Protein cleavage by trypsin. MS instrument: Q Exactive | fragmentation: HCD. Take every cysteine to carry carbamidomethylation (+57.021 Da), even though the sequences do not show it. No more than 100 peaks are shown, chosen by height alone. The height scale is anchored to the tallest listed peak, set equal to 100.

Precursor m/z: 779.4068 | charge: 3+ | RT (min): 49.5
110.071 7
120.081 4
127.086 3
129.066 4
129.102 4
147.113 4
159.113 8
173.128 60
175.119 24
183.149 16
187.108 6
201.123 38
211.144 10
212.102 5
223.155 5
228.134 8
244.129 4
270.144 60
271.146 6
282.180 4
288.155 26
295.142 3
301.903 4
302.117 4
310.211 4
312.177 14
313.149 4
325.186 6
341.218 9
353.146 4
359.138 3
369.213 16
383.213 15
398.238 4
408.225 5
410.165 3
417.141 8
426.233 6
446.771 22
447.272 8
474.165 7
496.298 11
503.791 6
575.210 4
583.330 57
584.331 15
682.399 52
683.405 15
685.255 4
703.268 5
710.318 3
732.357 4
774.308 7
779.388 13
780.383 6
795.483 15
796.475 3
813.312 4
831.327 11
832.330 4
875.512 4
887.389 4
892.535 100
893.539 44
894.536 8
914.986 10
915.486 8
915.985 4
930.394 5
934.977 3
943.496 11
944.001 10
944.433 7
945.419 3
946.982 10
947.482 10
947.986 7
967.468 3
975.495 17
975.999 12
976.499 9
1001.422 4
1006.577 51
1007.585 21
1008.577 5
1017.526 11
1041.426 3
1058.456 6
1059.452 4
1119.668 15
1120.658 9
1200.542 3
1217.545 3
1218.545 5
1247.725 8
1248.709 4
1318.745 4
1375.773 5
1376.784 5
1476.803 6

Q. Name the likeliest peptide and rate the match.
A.
1. SLSVGPGM[Oxidation]DTGAQINPLVSLAHR	99%

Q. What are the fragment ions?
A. [(175.119, "y1"), (312.177, "y2"), (383.213, "y3"), (496.298, "y4"), (583.330, "y5"), (682.399, "y6"), (795.483, "y7"), (892.535, "y8"), (446.771, "y8^2"), (1006.577, "y9"), (503.791, "y9^2"), (1119.668, "y10"), (1247.725, "y11"), (1318.745, "y12"), (1375.773, "y13"), (946.982, "y18^2"), (975.495, "y19^2"), (201.123, "b2"), (288.155, "b3"), (1217.545, "b13"), (875.512, "y8-NH3"), (914.986, "y18-CH4SO^2"), (943.496, "y19-CH4SO^2"), (270.144, "b3-H2O"), (369.213, "b4-H2O"), (426.233, "b5-H2O"), (173.128, "a2"), (129.066, "int(GA)"), (159.113, "int(SV-CO)"), (183.149, "int(PL-CO)"), (187.108, "int(SV)"), (211.144, "int(PL)"), (212.102, "int(NP)"), (228.134, "int(IN)"), (244.129, "int(SVG)"), (302.117, "int(PGM[Oxidation])"), (310.211, "int(PLV)"), (325.186, "int(INP)"), (359.138, "int(GPGM[Oxidation])"), (417.141, "int(PGM[Oxidation]D)"), (575.210, "int(PGM[Oxidation]DTG)"), (110.071, "immonium H"), (271.146, "b3-H2O M+1"), (447.272, "y8^2 M+1"), (584.331, "y5 M+1"), (683.405, "y6 M+1"), (893.539, "y8 M+1"), (894.536, "y8 M+2"), (915.486, "y18-CH4SO^2 M+1"), (915.985, "y18-CH4SO^2 M+2"), (944.001, "y19-CH4SO^2 M+1"), (947.482, "y18^2 M+1"), (947.986, "y18^2 M+2"), (975.999, "y19^2 M+1"), (976.499, "y19^2 M+2"), (1007.585, "y9 M+1"), (1376.784, "y13 M+1")]

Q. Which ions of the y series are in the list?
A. y1, y2, y3, y4, y5, y6, y7, y8, y9, y10, y11, y12, y13, y18 and y19.

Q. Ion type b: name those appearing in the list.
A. b2, b3 and b13.

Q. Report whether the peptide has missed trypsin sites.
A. None were missed.

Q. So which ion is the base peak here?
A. You are looking at y8 at m/z 892.535, which corresponds to the last 8 residues (PLVSLAHR), charge 1+.